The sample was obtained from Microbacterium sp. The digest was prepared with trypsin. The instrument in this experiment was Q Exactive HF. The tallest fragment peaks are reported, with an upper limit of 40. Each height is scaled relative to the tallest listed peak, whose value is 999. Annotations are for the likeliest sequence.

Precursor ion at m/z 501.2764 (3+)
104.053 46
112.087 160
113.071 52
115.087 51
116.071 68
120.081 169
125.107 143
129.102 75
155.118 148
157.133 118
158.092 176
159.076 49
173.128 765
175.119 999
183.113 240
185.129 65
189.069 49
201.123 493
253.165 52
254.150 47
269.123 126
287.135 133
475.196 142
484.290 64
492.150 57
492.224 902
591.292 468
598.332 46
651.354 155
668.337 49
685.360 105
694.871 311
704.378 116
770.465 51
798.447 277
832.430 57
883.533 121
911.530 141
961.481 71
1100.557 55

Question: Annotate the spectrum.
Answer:
m/z 175.119: y1
m/z 492.224: y4
m/z 591.292: y5
m/z 704.378: y6
m/z 832.430: y7
m/z 961.481: y8
m/z 651.354: y11 2+
m/z 694.871: y12 2+
m/z 201.123: b2
m/z 798.447: b7
m/z 911.530: b8
m/z 158.092: y1-NH3
m/z 287.135: y2-NH3
m/z 475.196: y4-NH3
m/z 1100.557: y9-NH3
m/z 183.113: b2-H2O
m/z 254.150: b3-H2O
m/z 173.128: a2
m/z 883.533: a8
m/z 157.133: AL-CO internal
m/z 159.076: SA internal
m/z 185.129: AL internal
m/z 189.069: GM internal
m/z 104.053: imm M
m/z 112.087: imm R-NH3

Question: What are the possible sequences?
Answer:
- LSALREQLVGMER - confident

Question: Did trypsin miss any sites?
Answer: 1; cleavage was missed after R5.

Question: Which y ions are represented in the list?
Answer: y1, y4, y5, y6, y7, y8, y11 and y12.